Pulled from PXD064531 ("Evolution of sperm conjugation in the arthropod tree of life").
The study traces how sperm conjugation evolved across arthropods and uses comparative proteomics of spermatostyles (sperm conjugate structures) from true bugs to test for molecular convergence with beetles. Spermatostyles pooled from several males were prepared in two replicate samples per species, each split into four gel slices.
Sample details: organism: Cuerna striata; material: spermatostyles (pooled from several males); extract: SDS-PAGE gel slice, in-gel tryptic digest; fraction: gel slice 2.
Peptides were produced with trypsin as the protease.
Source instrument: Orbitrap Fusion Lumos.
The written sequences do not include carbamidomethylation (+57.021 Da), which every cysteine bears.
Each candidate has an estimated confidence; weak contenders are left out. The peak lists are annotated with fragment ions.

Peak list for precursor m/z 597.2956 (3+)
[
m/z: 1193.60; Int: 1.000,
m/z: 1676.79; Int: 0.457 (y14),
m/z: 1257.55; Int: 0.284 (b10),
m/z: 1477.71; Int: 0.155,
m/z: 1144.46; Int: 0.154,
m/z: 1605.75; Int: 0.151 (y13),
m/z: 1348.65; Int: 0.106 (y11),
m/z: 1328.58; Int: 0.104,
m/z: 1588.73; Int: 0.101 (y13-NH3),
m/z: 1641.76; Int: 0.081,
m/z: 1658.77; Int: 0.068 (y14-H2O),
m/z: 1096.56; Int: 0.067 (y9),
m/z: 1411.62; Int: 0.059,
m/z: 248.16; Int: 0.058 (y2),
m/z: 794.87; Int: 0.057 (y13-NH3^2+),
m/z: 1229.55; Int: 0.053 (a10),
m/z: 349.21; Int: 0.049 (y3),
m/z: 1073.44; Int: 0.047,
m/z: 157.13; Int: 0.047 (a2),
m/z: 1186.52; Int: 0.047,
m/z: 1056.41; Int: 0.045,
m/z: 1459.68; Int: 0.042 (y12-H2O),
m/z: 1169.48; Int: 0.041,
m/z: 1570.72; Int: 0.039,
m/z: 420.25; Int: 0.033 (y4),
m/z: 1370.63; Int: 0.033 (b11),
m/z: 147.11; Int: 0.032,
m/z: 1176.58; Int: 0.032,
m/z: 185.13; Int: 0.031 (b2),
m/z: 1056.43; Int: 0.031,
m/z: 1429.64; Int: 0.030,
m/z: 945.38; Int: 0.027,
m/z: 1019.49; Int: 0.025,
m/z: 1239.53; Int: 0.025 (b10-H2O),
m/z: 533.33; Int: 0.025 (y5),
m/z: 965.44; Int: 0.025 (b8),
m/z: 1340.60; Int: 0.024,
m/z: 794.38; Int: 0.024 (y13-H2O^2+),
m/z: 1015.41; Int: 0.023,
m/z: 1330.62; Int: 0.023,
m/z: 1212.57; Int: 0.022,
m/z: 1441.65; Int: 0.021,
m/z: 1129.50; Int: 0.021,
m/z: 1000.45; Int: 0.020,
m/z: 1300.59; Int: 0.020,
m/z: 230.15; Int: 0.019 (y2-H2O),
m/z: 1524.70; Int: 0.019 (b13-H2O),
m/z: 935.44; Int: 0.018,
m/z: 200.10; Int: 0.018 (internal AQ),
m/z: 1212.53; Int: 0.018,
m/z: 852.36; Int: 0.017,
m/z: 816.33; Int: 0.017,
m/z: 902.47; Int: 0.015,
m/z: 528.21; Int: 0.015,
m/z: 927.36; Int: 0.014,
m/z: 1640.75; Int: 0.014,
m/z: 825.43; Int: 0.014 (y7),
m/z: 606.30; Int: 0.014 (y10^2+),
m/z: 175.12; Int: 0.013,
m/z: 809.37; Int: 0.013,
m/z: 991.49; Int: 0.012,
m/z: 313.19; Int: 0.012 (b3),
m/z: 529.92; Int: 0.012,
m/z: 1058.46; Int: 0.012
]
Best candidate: IAQEHDRDYELATTK, confident, 99%
Modified residues: none; Formula: C76H120N22O28; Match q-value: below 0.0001; Source protein: Phospholipase A2-like domain-containing protein (g.30743, A0A1B6FSI9); Location: 109-123